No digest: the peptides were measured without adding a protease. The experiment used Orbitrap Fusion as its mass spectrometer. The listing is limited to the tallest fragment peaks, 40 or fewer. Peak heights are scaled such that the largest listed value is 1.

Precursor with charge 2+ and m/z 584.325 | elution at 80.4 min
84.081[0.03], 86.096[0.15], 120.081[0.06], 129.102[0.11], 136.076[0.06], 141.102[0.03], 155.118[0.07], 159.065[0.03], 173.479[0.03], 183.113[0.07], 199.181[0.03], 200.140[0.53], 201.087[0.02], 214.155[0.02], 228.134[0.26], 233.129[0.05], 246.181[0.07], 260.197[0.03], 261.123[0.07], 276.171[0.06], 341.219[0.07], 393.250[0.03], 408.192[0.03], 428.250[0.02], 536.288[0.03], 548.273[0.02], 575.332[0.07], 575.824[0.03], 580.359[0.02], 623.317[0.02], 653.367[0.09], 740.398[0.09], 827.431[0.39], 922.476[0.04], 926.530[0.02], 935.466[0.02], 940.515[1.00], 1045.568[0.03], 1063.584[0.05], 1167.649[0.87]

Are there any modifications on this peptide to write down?
No, none to report.

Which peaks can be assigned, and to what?
y2 +KV at 246.181; y3 +F at 393.250; y5 +PY at 653.367; y6 +S at 740.398; y7 +S at 827.431; y8 +L at 940.515; b2 +NI at 228.134; b3 +L at 341.219; b4 +S at 428.250; b8 at 922.476; a2 at 200.140; parent at 1167.649; int. PY-CO at 233.129; int. PY at 261.123; int. FK at 276.171; int. PYF at 408.192; int. PYFK at 536.288; imm. K-NH3 at 84.081; imm. L/I at 86.096; imm. F at 120.081; imm. Y at 136.076

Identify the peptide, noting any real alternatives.
NILSSPYFKV, 99%

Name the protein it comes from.
Pre-mRNA-splicing factor 38B (PRPF38B, Q5VTL8), residues 65 to 74.

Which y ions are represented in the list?
y2, y3, y5, y6, y7 and y8.